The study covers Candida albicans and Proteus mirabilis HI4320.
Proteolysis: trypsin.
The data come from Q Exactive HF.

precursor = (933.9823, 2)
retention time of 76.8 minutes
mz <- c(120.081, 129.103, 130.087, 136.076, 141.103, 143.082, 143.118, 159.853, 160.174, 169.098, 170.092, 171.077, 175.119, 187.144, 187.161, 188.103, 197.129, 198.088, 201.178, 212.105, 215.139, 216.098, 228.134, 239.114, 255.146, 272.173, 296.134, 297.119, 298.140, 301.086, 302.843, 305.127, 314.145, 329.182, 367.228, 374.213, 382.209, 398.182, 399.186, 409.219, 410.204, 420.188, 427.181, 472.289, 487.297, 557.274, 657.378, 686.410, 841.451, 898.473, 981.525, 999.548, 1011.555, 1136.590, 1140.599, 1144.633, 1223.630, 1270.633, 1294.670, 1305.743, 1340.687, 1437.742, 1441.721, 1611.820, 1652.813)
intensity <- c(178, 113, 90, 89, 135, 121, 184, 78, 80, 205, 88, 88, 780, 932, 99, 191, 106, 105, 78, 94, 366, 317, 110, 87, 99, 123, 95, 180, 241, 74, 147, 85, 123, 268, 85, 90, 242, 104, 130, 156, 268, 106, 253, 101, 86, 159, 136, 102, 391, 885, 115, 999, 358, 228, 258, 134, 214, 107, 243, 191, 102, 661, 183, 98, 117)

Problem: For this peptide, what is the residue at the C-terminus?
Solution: Arginine (R).

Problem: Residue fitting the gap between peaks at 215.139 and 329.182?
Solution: The spacing of 114.043 matches asparagine (N), whose residue mass is 114.043.

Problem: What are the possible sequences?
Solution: TINTPAEELGPEQLAQR (confident)

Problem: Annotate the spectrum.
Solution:
175.119 y1
374.213 y3
487.297 y4
841.451 y7
898.473 y8
1011.555 y9
1140.599 y10
1340.687 y12
1437.742 y13
1652.813 y15
215.139 b2
329.182 b3
197.129 b2-H2O
187.144 a2
141.103 internal PA-CO
169.098 internal PA
188.103 internal NT-CO
198.088 internal NT-H2O
216.098 internal NT
228.134 internal IN
298.140 internal PAE
399.186 internal TPAE
427.181 internal PAEE